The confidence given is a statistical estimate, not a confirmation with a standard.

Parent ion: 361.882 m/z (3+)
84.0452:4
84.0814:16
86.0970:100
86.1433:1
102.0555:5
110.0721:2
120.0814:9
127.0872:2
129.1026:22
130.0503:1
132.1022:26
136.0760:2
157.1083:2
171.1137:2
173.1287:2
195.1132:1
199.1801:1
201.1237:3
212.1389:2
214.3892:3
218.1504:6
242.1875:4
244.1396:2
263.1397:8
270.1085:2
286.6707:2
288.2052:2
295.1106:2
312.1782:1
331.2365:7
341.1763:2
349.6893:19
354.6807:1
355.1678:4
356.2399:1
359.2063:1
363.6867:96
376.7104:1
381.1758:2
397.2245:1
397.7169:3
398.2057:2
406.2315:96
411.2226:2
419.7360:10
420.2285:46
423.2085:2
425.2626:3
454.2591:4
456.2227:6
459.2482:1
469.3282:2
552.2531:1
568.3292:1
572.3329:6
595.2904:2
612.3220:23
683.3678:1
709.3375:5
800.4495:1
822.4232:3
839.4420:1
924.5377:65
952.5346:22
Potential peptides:
1. RSPDRNLLL - secure
Calculated monoisotopic mass: 1082.6196 Da; Bonds covered: 6 of 8; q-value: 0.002; Protein match: Ubiquitin conjugation factor E4 B (UBE4B, O95155); Position in protein: 237-245; Taxon: Homo sapiens; Order not fixed by the main ion series: R1-S2, P3-D4
Peak labels:
84.0452:4 [unknown]
84.0814:16 [unknown]
86.0970:100 [imm(L/I)]
86.1433:1 [unknown]
102.0555:5 [unknown]
110.0721:2 [unknown]
120.0814:9 [unknown]
127.0872:2 [unknown]
129.1026:22 [unknown]
130.0503:1 [unknown]
132.1022:26 [y1]
136.0760:2 [unknown]
157.1083:2 [unknown]
171.1137:2 [unknown]
173.1287:2 [unknown]
195.1132:1 [unknown]
199.1801:1 [unknown]
201.1237:3 [unknown]
212.1389:2 [unknown]
214.3892:3 [unknown]
218.1504:6 [unknown]
242.1875:4 [unknown]
244.1396:2 [b2]
263.1397:8 [unknown]
270.1085:2 [unknown]
286.6707:2 [unknown]
288.2052:2 [unknown]
295.1106:2 [unknown]
312.1782:1 [unknown]
331.2365:7 [unknown]
341.1763:2 [unknown]
349.6893:19 [unknown]
354.6807:1 [b6-H2O²⁺]
355.1678:4 [unknown]
356.2399:1 [unknown]
359.2063:1 [unknown]
363.6867:96 [b6²⁺]
376.7104:1 [unknown]
381.1758:2 [unknown]
397.2245:1 [unknown]
397.7169:3 [unknown]
398.2057:2 [unknown]
406.2315:96 [unknown]
411.2226:2 [b7-H2O²⁺]
419.7360:10 [unknown]
420.2285:46 [b7²⁺]
423.2085:2 [unknown]
425.2626:3 [unknown]
454.2591:4 [unknown]
456.2227:6 [b4]
459.2482:1 [unknown]
469.3282:2 [unknown]
552.2531:1 [unknown]
568.3292:1 [unknown]
572.3329:6 [unknown]
595.2904:2 [b5-NH3]
612.3220:23 [b5]
683.3678:1 [unknown]
709.3375:5 [b6-NH3]
800.4495:1 [unknown]
822.4232:3 [b7-NH3]
839.4420:1 [b7]
924.5377:65 [a8]
952.5346:22 [b8]

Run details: Source species: Homo sapiens. Sample details: extract: MHC class I immunoprecipitated peptides. Prep note: protease digestion skipped. MS instrument: orbitrap.